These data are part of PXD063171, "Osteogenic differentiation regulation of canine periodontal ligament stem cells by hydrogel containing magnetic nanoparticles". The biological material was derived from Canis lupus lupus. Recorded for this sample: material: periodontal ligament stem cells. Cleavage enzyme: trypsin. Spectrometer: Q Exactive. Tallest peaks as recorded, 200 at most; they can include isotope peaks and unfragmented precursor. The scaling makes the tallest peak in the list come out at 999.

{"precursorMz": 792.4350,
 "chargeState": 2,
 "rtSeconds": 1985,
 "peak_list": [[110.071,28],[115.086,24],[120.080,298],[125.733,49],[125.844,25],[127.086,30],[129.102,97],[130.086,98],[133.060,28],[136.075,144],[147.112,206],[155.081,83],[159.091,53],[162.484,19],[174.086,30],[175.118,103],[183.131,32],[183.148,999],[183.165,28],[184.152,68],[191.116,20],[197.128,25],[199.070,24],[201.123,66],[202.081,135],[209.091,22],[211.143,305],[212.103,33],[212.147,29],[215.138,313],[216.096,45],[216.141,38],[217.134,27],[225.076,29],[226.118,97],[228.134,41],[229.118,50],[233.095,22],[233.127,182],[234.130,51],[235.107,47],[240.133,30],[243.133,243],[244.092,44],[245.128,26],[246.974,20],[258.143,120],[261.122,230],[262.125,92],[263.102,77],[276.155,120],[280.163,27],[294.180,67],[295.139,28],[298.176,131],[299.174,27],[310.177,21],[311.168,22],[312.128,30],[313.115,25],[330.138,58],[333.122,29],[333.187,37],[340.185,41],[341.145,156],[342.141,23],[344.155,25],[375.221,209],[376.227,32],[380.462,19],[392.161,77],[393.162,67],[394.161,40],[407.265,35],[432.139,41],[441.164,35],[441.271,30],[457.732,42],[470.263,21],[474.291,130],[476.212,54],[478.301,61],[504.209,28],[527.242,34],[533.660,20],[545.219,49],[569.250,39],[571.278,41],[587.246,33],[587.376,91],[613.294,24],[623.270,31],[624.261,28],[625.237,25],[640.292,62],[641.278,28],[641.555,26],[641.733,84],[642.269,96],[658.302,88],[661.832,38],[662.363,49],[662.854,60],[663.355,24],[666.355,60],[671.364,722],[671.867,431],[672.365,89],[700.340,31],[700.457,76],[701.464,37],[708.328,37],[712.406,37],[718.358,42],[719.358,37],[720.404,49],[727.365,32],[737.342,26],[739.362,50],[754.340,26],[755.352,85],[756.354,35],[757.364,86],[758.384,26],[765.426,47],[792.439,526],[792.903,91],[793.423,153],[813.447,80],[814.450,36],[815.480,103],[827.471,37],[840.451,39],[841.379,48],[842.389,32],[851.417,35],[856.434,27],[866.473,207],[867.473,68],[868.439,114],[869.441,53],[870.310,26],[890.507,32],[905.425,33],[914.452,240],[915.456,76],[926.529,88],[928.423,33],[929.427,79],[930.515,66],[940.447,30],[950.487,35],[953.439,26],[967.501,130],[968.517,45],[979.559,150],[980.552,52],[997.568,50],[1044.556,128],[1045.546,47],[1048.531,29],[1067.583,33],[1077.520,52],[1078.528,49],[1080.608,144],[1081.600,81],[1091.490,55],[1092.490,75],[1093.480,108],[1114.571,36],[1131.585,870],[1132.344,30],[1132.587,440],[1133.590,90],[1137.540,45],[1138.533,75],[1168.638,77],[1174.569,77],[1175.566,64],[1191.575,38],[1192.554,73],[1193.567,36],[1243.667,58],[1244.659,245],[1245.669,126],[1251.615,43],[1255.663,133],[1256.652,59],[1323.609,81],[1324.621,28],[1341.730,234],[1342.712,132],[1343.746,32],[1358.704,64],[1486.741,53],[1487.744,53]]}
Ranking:
* LEPISNDDLLVVEK, 90%
PTMs: none
Molecular formula: C70H118N16O25
Error: +6.3 ppm
Intensity explained: 35%
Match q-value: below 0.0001
Organism: Canis lupus
Measured neutral mass: 1582.855 Da
Fragment ions: {"1131.585": "y10+", "671.364": "y12++", "1132.587": "y10+ isotope", "671.867": "y12++ isotope", "215.138": "a2+", "1244.659": "y11+", "243.133": "b2+", "1341.730": "y12+", "375.221": "y3+", "147.112": "y1+", "298.176": "PIS internal", "474.291": "y4+", "1044.556": "y9+", "1245.669": "y11+ isotope", "258.143": "y2-H2O+", "276.155": "y2+", "815.480": "y7+", "130.086": "y1-NH3+", "129.102": "y1-H2O+", "642.269": "PISNDD internal", "587.376": "y5+", "1133.590": "y10+ 2nd isotope", "672.365": "y12++ 2nd isotope", "700.457": "y6+", "930.515": "y8+", "662.854": "y12-NH3++", "662.363": "y12-H2O++", "340.185": "b3+", "216.141": "a2+ isotope", "701.464": "y6+ isotope", "1114.571": "y10-NH3+", "527.242": "PISND internal", "376.227": "y3+ isotope", "727.365": "y13-NH3++", "441.271": "DLLV internal", "280.163": "PIS-H2O internal", "663.355": "y12-NH3++ isotope"}